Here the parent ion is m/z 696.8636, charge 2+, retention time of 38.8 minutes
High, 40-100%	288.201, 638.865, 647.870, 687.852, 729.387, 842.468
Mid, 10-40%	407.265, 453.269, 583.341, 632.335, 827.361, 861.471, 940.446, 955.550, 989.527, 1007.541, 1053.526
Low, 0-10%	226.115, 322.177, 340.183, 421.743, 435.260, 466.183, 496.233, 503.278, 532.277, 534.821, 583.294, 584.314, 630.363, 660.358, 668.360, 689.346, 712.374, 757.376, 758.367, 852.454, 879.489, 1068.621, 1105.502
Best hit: EPLILS[Phospho]KEDIR
Conf.: tentative, 50%
Alternatives: EPLIIS[Phospho]KEDIR - tentative, 50%
Explained peaks, assuming the first: 288.201 -> y(2), 322.177 -> b(3)-H2O, 340.183 -> b(3), 421.743 -> y(7)-H3PO4++, 435.260 -> b(4)-H2O, 453.269 -> b(4), 532.277 -> y(4), 534.821 -> y(9)-H3PO4++, 583.341 -> y(10)-H3PO4++, 632.335 -> y(10)++, 647.870 -> precursor-H3PO4++, 660.358 -> y(5), 687.852 -> precursor-H2O++, 729.387 -> y(6)-H3PO4, 827.361 -> y(6), 842.468 -> y(7)-H3PO4, 940.446 -> y(7), 955.550 -> y(8)-H3PO4, 1007.541 -> b(9)-H3PO4, 1053.526 -> y(8), 1068.621 -> y(9)-H3PO4, 1105.502 -> b(9)

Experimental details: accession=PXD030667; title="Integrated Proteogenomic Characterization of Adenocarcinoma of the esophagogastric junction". The sample under study is from Homo sapiens. Enzymatic digestion was performed using trypsin. Mass spectrometer: autoflex.